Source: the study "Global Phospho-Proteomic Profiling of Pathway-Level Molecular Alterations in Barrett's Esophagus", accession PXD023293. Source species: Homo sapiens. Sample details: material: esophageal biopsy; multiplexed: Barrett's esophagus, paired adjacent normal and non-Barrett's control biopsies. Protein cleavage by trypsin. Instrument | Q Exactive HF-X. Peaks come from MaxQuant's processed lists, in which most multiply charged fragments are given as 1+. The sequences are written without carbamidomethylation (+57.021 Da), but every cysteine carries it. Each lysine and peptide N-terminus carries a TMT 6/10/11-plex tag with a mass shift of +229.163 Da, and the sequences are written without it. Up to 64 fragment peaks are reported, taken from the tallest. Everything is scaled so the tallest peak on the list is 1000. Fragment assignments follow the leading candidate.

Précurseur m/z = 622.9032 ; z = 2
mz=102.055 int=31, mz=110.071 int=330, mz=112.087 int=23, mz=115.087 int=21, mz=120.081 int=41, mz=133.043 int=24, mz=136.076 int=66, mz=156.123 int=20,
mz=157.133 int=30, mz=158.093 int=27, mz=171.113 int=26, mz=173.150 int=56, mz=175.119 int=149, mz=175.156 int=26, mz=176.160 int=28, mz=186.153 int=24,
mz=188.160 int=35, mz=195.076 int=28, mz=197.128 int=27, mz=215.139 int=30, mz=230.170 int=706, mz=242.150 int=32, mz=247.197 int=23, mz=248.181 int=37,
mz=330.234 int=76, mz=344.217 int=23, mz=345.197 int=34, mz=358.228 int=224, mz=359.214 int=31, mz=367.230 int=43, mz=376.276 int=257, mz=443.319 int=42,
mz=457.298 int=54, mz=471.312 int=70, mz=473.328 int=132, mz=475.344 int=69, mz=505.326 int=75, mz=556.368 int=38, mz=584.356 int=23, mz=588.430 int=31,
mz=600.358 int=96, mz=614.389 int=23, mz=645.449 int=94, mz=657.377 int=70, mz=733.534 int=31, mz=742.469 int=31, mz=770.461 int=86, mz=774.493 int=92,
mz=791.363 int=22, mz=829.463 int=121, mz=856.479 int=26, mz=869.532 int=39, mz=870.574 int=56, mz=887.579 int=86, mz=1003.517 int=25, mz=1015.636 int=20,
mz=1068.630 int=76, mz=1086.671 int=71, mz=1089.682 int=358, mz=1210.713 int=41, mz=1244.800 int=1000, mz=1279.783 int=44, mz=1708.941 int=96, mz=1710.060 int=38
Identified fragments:
y1 376.276
y2 475.344
y3 588.430
y4 645.449
y5 774.493
y6 887.579
b1 358.228
b2 471.312
b3 600.358
b4 657.377
b5 770.461
b6 869.532
a1 330.234
a2 443.319
a5 742.469
p-17^2 614.389
p 1244.800
immonium E 102.055
whole tag 230.170
Matches:
1. QIEGLVK: high, 99%
Modifications: only the fixed ones; Formula: C51[13C]8H103N11[15N]2O15; Calculated mass: 1243.7906 Da; Matched intensity: 55%; Backbone bonds with an ion: 6 of 6; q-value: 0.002; Source protein: Protein OS-9 (OS9, Q13438); Protein's organism: Homo sapiens; Observed mass: 1243.792 Da; Order not fixed by the main ion series: none